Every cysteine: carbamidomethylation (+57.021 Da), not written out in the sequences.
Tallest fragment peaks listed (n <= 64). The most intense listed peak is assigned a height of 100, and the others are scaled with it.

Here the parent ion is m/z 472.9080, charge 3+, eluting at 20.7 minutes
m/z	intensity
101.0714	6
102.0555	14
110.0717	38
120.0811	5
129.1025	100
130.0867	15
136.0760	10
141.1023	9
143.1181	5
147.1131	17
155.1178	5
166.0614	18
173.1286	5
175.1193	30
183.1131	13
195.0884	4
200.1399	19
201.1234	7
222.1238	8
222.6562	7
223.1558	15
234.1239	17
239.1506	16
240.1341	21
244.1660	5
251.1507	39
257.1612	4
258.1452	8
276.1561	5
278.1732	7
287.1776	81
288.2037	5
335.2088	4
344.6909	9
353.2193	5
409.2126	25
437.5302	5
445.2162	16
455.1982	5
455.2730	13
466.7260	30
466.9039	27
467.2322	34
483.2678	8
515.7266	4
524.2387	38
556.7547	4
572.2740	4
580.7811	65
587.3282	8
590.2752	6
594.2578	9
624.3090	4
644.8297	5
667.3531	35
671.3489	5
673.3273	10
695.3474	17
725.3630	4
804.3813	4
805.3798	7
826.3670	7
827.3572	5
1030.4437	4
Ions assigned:
101.07: a1
102.06: immonium E
120.08: b2-18^2+
175.12: y1
222.66: y3^2+
239.15: b2-18
240.13: b2-17
257.16: b2
278.17: y4-18^2+
287.18: y4^2+
288.20: y2
344.69: y5^2+
353.22: b3-17
409.21: y6^2+
466.73: y7^2+
466.90: precursor-18^3+
467.23: precursor-17^3+
515.73: y8-17^2+
524.24: y8^2+
572.27: y9-17^2+
580.78: y9^2+
644.83: y10^2+
671.35: y5-17
826.37: b7-18
1030.44: y8-17
Call: QKLDDEDERIR
Chance of being right: 0.99
Chemical formula: C57H97N19O23
Monoisotopic mass: 1415.7005 Da
Precursor error: +1.2 ppm
Explained intensity: 46%
Backbone bonds with an ion: 10 of 10
Protein match: Trichohyalin-plectin-homology domain-containing protein (DPMN_057901, A0A9D4C109)
Residues: 328-338
Measured neutral mass: 1415.702 Da
Order taken from the database: none

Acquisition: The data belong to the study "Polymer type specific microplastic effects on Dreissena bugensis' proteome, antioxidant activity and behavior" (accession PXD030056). In terms of species, the sample is from Dreissena rostriformis bugensis. The sample: material: digestive gland. The peptides result from digestion with trypsin. The instrument in this experiment was Q Exactive HF-X.